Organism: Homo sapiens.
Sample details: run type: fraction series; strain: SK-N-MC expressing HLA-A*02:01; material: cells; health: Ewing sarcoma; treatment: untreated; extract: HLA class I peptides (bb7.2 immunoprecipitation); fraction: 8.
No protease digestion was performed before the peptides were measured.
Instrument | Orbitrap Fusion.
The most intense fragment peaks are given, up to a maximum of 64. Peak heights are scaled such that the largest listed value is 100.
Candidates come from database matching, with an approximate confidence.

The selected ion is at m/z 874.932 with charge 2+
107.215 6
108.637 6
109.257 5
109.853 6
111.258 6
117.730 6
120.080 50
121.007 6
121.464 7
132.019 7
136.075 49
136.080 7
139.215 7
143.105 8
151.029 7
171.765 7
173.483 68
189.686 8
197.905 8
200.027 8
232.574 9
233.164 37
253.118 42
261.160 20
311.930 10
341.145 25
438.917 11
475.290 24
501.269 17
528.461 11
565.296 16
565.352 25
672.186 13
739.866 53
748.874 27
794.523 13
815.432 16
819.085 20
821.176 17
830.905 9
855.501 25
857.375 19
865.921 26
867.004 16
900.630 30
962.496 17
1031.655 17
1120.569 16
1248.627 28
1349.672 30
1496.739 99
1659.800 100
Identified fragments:
120.080 → imm. F
136.075 → imm. Y
233.164 → a2
253.118 → y2
261.160 → b2
341.145 → internal-PNE
475.290 → b4
815.432 → b7
865.921 → p-H2O++
962.496 → b8
1120.569 → b10
1248.627 → b11
1349.672 → b12
1496.739 → b13
1659.800 → b14
Rank 1: FILTPNEFSAQTFYA
Assignment confidence: 0.99
Elemental formula: C84H117N17O24; Calculated monoisotopic mass: 1747.8457 Da; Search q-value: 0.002; Protein's organism: Homo sapiens; Order taken from the database: F1-I2, L3-T4, P5-E7, S9-A10